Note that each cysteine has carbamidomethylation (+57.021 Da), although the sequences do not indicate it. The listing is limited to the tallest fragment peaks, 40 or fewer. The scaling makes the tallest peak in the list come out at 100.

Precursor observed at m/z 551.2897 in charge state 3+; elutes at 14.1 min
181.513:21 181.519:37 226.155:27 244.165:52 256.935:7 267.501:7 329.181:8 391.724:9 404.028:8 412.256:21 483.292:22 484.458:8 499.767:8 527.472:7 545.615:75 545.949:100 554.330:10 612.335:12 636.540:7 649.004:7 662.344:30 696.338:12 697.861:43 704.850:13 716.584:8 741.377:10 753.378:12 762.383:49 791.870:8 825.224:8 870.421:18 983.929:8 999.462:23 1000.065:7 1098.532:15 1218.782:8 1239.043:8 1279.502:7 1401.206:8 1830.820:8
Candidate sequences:
1. KEAPKVEEEEAPAPK | 0.99
Modified residues: none | Formula: C72H118N18O26 | Calculated monoisotopic mass: 1650.8465 Da | Error: +0.5 ppm | Matched intensity: 74% | Stretches of unproven order: P4-K5, P12-A13
Marked peaks:
y2 +PK 244.165
y4 +PA 412.256
y5 +A 483.292
y6 +E 612.335
y7 +E 741.377
y8 +E 870.421
y9 +E 999.462
y10 +V 1098.532
y12++ +PK 662.344
y13++ +A 697.861
y14++ +E 762.383
b3 +KEA 329.181
b5 +PK 554.330
b7++ +VE 391.724
b13++ 704.850
b14++ +P 753.378
y2-H2O 226.155
b13-NH3++ 696.338
precursor-NH3+++ 545.615
precursor-NH3+++ 13C 545.949

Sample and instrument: organism=Chlamydomonas reinhardtii. Recorded for this sample: strain: CC-4422 (dhc1b-3, mt+); genotype: dhc1b-3 temperature-sensitive dynein-2 heavy chain mutant; material: cilia; treatment: 34 °C for 10 hours, in situ DSSO cross-linking; medium: Tris-acetate-phosphate (TAP); extract: DSSO cross-linked peptides, size exclusion chromatography fraction; fraction: SEC C4. The protease used was trypsin. Mass spectrometer: Orbitrap Eclipse.